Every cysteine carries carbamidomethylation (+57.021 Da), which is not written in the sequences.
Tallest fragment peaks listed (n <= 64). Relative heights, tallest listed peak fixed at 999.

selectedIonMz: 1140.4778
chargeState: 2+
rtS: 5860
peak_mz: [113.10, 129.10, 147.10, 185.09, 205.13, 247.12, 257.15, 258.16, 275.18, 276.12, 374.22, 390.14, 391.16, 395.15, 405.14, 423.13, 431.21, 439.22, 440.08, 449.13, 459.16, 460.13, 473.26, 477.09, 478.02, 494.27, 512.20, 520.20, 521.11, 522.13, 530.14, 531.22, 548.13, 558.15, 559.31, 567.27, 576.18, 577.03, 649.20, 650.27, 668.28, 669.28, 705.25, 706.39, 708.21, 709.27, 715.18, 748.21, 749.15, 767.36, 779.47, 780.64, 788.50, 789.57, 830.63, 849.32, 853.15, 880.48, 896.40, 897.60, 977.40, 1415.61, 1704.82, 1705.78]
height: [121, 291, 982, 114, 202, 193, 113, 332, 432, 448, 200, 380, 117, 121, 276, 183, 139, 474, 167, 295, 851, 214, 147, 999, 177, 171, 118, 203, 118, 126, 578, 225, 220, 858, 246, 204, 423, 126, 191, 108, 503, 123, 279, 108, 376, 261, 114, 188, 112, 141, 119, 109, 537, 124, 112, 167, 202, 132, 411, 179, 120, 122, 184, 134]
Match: [Gln->pyro-Glu]-QYDSVECPFCDEVTKYEK, high
Elemental formula: C99H142N22O36S2 | Monoisotopic mass: 2278.9399 Da | Error: +0.5 ppm | Explained intensity: 70% | Bonds covered: 13 of 17 | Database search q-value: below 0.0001 | Observed mass: 2278.941 Da
Ions assigned: y1-H2O 129.10, y1 147.10, a2 247.12, b2-H2O 257.15, y2-H2O or b2-NH3 258.16, b2 275.18, y2 276.12, b3 390.14, b3 M+1 391.16, y3 439.22, y3 M+1 440.08, a4 449.13, b4-H2O 459.16, b4 477.09, b4 M+1 478.02, a5 548.13, b5-H2O 558.15, b5-H2O M+1 559.31, y4 567.27, b5 576.18, b5 M+1 577.03, y5 668.28, y5 M+1 669.28, b6 705.25, b6 M+1 706.39, y11++ 708.21, y6 767.36, y12-H2O++ 779.47, y12++ 788.50, y13++ 853.15, y7 896.40, y7 M+1 897.60, y11 1415.61, y13 1704.82, y13 M+1 1705.78

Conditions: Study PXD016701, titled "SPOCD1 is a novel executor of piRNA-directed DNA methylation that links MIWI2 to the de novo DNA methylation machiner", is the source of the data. The analysed material came from Mus musculus. Recorded for this sample: material: foetal testis; time: embryonic day 16.5; genotype: wild type; treatment: benzonase; extract: anti-HA immunoprecipitation. Protein cleavage by trypsin. Measured on Orbitrap Fusion Lumos (HCD). Fragment tolerance: 0.5 m/z.